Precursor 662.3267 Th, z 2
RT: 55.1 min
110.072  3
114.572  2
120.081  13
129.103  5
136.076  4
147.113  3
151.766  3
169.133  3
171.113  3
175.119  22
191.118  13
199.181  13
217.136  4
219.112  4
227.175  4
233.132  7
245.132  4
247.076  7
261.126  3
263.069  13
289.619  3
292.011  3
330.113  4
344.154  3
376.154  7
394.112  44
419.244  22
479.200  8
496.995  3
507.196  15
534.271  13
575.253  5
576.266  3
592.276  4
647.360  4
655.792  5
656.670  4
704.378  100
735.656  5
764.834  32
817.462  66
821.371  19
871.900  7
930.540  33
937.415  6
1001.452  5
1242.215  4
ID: M(ox)DMLLGLDMLR [50%] / MDM(ox)LLGLDMLR [45%]
Species: Homo sapiens | Observed mass: 1322.639 Da
Fragment ions (first sequence): 171.113 [internal LG] | 175.119 [y1] | 199.181 [internal LL-CO] | 217.136 [internal ML-CO] | 227.175 [internal LL] | 245.132 [internal ML] | 247.076 [internal DM] | 263.069 [b2] | 330.113 [b3-CH4SO] | 394.112 [b3] | 419.244 [y3] | 479.200 [a4] | 507.196 [b4] | 534.271 [y4] | 647.360 [y5] | 704.378 [y6] | 817.462 [y7] | 930.540 [y8]

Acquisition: Derived from Homo sapiens. Note that fragmentation was by HCD.